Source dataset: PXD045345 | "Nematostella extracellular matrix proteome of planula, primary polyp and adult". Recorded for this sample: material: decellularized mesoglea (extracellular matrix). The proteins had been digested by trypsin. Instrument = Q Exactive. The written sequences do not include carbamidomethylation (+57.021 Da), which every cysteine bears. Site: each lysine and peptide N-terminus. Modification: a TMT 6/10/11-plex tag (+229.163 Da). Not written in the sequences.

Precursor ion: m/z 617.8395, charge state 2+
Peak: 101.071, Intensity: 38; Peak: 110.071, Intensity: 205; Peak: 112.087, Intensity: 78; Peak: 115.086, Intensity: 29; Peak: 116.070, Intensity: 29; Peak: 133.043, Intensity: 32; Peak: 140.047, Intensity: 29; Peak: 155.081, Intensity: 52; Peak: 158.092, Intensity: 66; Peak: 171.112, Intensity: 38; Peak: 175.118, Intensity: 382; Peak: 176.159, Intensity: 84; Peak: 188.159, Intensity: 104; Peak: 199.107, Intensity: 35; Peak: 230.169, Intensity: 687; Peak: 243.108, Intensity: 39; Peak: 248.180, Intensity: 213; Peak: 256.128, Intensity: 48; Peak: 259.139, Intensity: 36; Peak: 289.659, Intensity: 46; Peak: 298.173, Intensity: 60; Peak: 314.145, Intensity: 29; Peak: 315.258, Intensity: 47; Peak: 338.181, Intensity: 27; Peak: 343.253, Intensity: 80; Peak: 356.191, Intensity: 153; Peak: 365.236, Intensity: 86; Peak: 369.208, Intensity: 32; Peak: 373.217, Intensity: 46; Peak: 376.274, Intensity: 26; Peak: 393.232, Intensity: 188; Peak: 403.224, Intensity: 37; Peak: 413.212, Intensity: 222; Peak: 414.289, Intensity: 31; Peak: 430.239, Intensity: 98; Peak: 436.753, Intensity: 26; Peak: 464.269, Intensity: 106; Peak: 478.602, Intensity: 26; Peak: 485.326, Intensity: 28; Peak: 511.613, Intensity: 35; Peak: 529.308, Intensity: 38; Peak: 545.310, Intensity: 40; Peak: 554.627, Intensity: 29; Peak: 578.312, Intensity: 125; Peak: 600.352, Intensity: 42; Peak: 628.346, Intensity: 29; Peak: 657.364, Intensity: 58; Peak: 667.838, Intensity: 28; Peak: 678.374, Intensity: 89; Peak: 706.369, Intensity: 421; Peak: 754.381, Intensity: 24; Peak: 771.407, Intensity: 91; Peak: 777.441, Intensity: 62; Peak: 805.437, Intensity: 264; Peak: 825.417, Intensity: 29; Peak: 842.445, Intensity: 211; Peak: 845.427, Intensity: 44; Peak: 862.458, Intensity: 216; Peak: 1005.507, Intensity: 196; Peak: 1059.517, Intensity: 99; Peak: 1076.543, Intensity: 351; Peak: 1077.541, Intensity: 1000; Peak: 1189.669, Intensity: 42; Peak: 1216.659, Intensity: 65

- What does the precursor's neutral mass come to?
  Mass (neutral) 1233.664 Da, computed as (m/z − 1.00728) × 2.

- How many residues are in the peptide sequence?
  Residues: 9.

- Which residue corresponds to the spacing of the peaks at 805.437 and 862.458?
  Observed difference: 57.021. Matching residue: glycine (G). Residue mass: 57.021.

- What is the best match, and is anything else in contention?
  YANQVGPTR
P(correct): 99%

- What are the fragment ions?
  175.118 y1; 373.217 y3; 430.239 y4; 529.308 y5; 657.364 y6; 771.407 y7; 842.445 y8; 393.232 b1; 464.269 b2; 578.312 b3; 706.369 b4; 805.437 b5; 862.458 b6; 158.092 y1-NH3; 259.139 y2-NH3; 356.191 y3-NH3; 413.212 y4-NH3; 754.381 y7-NH3; 825.417 y8-NH3; 845.427 b6-NH3; 365.236 a1; 678.374 a4; 777.441 a5; 155.081 int(GP); 171.112 int(PT-CO); 199.107 int(PT); 243.108 int(NQ); 256.128 int(GPT); 314.145 int(ANQ); 101.071 imm(Q); 112.087 imm(R-NH3); 230.169 whole tag

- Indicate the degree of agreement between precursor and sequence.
  m/z (calc) = 617.8407; error = -2.0 ppm.

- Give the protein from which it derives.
  Sphingomyelin phosphodiesterase 4 (NEMVEDRAFT_v1g243970, A7SAI1), residues 320 to 328.

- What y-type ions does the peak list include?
  y1, y3, y4, y5, y6, y7 and y8.

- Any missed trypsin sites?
  It has none.